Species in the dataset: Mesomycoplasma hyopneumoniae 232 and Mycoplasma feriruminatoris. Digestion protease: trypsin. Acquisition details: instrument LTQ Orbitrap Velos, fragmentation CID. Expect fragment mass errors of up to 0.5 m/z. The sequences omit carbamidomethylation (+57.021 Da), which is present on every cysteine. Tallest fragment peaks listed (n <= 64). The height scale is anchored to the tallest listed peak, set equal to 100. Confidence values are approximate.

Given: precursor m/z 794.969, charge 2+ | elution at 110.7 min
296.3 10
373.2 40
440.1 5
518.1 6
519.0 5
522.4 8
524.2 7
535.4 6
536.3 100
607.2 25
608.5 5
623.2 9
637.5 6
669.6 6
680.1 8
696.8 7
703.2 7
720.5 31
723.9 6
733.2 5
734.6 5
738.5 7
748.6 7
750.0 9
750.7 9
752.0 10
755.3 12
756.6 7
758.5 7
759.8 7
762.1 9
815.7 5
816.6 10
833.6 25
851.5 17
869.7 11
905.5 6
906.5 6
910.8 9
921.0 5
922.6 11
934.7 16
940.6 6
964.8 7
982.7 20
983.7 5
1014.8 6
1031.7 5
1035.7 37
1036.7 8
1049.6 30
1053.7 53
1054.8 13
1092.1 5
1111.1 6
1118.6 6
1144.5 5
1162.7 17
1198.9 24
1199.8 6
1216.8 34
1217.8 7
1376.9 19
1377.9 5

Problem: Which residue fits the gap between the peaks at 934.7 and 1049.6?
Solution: Subtraction gives 114.9, which matches the residue mass of aspartate (D) (115.0).

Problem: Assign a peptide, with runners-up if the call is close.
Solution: IVTILDTILAYPEK
Certainty: strong
Lower-ranked matches: none

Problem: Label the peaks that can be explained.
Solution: 373.2: y3; 536.3: y4; 607.2: y5; 720.5: y6; 833.6: y7; 934.7: y8; 1049.6: y9; 1162.7: y10; 1376.9: y12; 756.6: b7; 869.7: b8; 982.7: b9; 1053.7: b10; 1216.8: b11; 815.7: y7-H2O; 816.6: y7-NH3; 1031.7: y9-H2O; 680.1: y12-H2O++; 296.3: b3-H2O; 522.4: b5-H2O; 637.5: b6-H2O; 851.5: b8-H2O; 964.8: b9-H2O; 1035.7: b10-H2O; 1198.9: b11-H2O; 983.7: b9 isotope; 1036.7: b10-H2O isotope; 1054.8: b10 isotope; 1199.8: b11-H2O isotope; 1217.8: b11 isotope; 1377.9: y12 isotope

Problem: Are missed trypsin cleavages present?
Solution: Count: 0.

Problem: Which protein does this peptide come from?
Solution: UvrABC system protein A (uvrA, Q601B4, Mesomycoplasma hyopneumoniae), residues 139 to 152.